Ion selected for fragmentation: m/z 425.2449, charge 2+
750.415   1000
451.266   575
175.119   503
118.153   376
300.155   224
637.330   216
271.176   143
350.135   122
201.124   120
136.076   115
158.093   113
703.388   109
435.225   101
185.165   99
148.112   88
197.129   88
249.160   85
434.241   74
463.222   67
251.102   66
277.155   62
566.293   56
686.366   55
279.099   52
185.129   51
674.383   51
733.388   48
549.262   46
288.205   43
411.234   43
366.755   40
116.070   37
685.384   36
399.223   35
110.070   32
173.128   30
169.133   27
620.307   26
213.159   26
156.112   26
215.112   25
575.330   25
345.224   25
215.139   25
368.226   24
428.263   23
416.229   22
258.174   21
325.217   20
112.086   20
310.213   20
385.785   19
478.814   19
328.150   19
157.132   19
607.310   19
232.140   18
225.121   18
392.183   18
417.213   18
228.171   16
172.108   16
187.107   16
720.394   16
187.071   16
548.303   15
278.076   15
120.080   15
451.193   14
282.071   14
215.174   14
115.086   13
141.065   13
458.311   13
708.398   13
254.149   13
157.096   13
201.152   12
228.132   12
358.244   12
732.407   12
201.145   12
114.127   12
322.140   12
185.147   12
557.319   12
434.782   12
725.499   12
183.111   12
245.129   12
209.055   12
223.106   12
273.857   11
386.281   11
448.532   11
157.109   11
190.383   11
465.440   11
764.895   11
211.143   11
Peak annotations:
  112.09 imm(R-17)
  136.08 imm(Y)
  157.11 y1-18
  157.13 int LA-28
  158.09 y1-17
  175.12 y1
  185.13 int LA
  185.17 a2
  187.07 int AD
  213.16 b2
  249.16 int YI-28
  251.10 int DY-28
  271.18 y2-17
  277.16 int YI
  279.10 int DY
  288.21 y2
  300.16 int LAD
  350.14 int ADY
  392.18 int DYI
  399.22 b4
  434.24 y3-17
  451.27 y3
  463.22 int LADY
  549.26 y4-17
  566.29 y4
  620.31 y5-17
  637.33 y5
  732.41 y6-18
  733.39 y6-17
  750.42 y6
Likeliest peptide: (+28.03)-ALADYIR, 0.85 / (+28.03)-AIADYLR, 0.05
Neutral mass: 848.475 Da

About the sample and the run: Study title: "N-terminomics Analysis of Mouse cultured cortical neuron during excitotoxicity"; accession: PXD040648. Species of origin: Mus musculus. Sample conditions: strain: C57BL/6; material: primary cortical neurons (embryonic, 7 days in vitro); medium: neurobasal medium with B27; extract: N-terminal peptide enrichment (TAILS); fraction: fraction 1. The enzyme used for digestion was trypsin. Spectra were acquired by HCD fragmentation; the instrument was LTQ Orbitrap.